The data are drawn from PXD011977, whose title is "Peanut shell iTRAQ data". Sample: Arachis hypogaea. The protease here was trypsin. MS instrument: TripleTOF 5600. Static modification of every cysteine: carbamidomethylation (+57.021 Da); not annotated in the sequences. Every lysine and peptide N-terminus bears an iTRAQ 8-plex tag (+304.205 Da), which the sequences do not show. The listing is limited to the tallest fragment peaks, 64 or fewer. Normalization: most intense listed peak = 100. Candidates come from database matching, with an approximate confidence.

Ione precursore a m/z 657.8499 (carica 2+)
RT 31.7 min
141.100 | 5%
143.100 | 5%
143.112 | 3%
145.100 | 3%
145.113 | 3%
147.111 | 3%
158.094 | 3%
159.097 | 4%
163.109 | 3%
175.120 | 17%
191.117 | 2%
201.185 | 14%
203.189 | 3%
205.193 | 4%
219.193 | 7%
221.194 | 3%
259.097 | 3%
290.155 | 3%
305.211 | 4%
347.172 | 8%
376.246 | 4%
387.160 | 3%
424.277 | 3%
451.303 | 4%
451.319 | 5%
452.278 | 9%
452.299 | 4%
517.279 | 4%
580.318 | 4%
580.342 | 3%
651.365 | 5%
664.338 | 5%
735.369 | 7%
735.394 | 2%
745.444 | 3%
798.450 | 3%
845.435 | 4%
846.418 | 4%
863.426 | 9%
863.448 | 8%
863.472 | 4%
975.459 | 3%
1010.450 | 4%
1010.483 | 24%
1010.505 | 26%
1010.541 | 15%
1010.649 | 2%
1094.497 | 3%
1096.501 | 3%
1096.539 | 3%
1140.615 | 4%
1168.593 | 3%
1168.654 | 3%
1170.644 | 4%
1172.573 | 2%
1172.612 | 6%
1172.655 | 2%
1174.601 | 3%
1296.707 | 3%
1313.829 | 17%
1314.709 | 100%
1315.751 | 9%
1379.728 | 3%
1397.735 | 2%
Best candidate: FQAFLNDR (firm)
Modifications: only the fixed ones
Error: -13.9 ppm
Share of listed intensity explained: 18%
Neutral mass: 1313.685 Da
Labelled peaks:
175.12: y1
452.28: b1
863.45: y7
735.37: y6
664.34: y5
651.37: b3
517.28: y4
1140.62: b7
846.42: y7-17
845.44: y7-18
580.34: b2
387.16: y3-17
798.45: b4
158.09: y1-17